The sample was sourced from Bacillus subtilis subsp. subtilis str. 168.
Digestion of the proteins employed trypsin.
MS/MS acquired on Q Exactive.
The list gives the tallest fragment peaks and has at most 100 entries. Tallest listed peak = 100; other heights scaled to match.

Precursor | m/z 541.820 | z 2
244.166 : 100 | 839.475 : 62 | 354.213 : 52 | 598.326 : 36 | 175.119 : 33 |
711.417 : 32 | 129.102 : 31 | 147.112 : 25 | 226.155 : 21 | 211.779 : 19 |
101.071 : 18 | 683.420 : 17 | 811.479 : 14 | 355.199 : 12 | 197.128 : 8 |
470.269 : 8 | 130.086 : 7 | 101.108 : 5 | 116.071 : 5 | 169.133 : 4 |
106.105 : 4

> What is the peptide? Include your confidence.
1) RLAEQIQPK [secure]

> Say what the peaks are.
mz,ion
147.11,y1
244.17,y2
470.27,b4
598.33,b5
711.42,b6
839.48,b7
129.10,y1-H2O
130.09,y1-NH3
226.16,y2-H2O
354.21,y3-H2O
355.20,y3-NH3
683.42,a6
811.48,a7
101.07,immonium Q
101.11,immonium K